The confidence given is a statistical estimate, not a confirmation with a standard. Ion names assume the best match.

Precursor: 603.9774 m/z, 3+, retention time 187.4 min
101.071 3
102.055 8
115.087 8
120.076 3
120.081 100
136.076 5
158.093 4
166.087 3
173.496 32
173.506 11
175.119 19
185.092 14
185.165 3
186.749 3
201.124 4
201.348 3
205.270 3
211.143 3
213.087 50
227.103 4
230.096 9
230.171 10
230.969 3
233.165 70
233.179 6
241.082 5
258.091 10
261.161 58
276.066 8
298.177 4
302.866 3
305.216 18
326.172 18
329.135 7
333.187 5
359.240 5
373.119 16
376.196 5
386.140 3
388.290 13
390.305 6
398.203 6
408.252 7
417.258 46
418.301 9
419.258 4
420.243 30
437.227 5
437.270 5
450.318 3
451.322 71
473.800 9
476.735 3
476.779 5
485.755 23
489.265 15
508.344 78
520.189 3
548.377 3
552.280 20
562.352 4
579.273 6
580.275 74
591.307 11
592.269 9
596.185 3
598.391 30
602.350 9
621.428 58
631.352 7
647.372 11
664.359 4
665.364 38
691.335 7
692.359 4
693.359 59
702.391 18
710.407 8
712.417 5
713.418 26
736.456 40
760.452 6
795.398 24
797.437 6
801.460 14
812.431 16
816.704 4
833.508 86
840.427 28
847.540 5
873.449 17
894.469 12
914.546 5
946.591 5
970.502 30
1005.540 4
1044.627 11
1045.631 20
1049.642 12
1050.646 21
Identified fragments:
120.081	F immonium
305.216	tag ion
373.119	int PC[Carbamidomethyl]D
420.243	b1
437.227	y4(2+)
451.322	y1
485.755	y5(2+)
520.189	int FPC[Carbamidomethyl]D
552.280	a2
580.275	b2
598.391	y2
665.364	a3
693.359	b3
713.418	y3
812.431	a4
840.427	b4
873.449	y4
970.502	y5
Hits:
1. [TMTpro]-DC[Carbamidomethyl]IFPC[Carbamidomethyl]DFK[TMTpro], probability 99%
Modifications: a TMTpro tag on the N-terminus, carbamidomethylation on C2, carbamidomethylation on C6 and a TMTpro tag on K9
Elemental formula: C69[13C]14H126N14[15N]4O22S2
Theoretical neutral mass: 1808.9087 Da
Error: +0.9 ppm
Intensity explained: 36%
Bond coverage: 8 of 8
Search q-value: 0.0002
Protein: DNA polymerase alpha catalytic subunit (Pola1, P33609)
Position in protein: 595-603
Taxon: Mus musculus
Residues the ladder does not order: none

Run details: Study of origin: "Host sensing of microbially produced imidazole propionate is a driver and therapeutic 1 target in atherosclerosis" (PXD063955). The sample material stems from Mus musculus. Proteins were proteolysed with trypsin. Recorded with HCD fragmentation (instrument: Orbitrap Fusion).